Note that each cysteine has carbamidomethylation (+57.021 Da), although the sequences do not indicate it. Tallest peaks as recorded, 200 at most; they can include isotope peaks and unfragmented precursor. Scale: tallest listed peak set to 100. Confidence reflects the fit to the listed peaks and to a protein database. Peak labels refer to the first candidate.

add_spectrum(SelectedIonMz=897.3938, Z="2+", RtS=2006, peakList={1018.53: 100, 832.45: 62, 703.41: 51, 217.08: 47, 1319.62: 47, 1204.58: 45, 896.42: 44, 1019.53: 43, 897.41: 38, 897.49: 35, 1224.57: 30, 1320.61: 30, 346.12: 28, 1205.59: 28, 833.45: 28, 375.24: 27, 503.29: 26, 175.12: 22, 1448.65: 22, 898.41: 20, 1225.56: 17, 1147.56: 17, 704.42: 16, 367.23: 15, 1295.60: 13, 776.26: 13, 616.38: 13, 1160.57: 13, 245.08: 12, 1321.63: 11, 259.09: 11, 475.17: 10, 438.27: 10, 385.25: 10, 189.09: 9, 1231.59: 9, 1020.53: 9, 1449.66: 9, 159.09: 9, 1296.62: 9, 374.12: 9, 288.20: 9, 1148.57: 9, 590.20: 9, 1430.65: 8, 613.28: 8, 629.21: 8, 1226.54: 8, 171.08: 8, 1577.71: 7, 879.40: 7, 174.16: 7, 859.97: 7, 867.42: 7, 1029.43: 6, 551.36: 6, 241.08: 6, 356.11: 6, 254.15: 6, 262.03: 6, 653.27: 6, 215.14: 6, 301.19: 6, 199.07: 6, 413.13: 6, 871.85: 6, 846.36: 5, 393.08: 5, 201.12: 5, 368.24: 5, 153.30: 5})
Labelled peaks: 175.12 y1, 288.20 y2, 375.24 y3, 503.29 y4, 616.38 y5, 703.41 y6, 832.45 y7, 1018.53 y8, 1147.56 y9, 1204.58 y10, 1319.62 y11, 1448.65 y12, 1577.71 y13, 217.08 b2, 346.12 b3, 475.17 b4, 590.20 b5, 776.26 b7, 1430.65 y12-H2O, 199.07 b2-H2O, 629.21 b6-H2O, 189.09 a2, 201.12 internal SL, 241.08 internal EE-H2O, 245.08 internal DE, 259.09 internal EE, 356.11 internal DEE-H2O, 374.12 internal DEE, 159.09 imm W, 704.42 y6 isotope, 833.45 y7 isotope, 1019.53 y8 isotope, 1020.53 y8 2nd isotope, 1148.57 y9 isotope, 1205.59 y10 isotope, 1320.61 y11 isotope, 1449.66 y12 isotope
Best candidate: TDEEDGEWESLQSLR
Match probability: 99%
PTMs: none | Elemental formula: C74H112N20O32 | Precursor error: -1.2 ppm | Share of listed intensity explained: 67% | Bonds covered: 13 of 14 | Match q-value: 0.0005 | Precursor neutral mass: 1792.773 Da | Termini: one end was not made by the enzyme

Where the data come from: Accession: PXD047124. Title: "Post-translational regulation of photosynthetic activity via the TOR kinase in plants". In terms of species, the sample is from Nicotiana benthamiana. Conditions of this sample: material: leaf; treatment: biotin labelling; time: 30 min; extract: streptavidin enrichment of biotinylated proteins. Digestion: trypsin. Data were collected with HCD fragmentation on Q Exactive.